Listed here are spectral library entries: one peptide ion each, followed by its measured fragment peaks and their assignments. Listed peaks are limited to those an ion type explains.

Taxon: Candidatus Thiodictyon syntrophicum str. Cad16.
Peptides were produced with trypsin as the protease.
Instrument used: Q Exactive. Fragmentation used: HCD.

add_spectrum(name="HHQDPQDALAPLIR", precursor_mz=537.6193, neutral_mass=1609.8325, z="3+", msms=[(175.119, 27, "y1"), (249.673, 32, "y4²⁺"), (275.125, 42, "b2"), (429.677, 80, "b7²⁺"), (498.339, 100, "y4"), (518.210, 97, "b4"), (569.377, 87, "y5"), (682.459, 100, "y6"), (753.499, 28, "y7"), (868.524, 35, "y8")])
Confidence: very strong

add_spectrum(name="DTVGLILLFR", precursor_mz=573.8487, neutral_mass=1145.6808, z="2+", msms=[(175.119, 14, "y1"), (189.087, 19, "a2"), (199.071, 17, "b2-H2O"), (217.082, 18, "b2"), (227.175, 3, "LI internal"), (298.139, 19, "b3-H2O"), (305.160, 4, "y2-NH3"), (322.186, 6, "y2"), (373.171, 7, "b4"), (435.272, 15, "y3"), (548.355, 53, "y4"), (661.439, 52, "y5"), (774.524, 17, "y6"), (831.544, 100, "y7"), (930.609, 27, "y8")])
Confidence: very strong

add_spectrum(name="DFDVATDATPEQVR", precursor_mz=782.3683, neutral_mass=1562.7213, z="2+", msms=[(120.081, 15, "Imm-F"), (175.119, 13, "y1"), (235.107, 42, "a2"), (263.102, 12, "b2"), (378.129, 100, "b3"), (628.341, 62, "y5"), (729.391, 15, "y6"), (800.424, 13, "y7"), (1016.500, 68, "y9"), (1087.538, 20, "y10")])
Confidence: very strong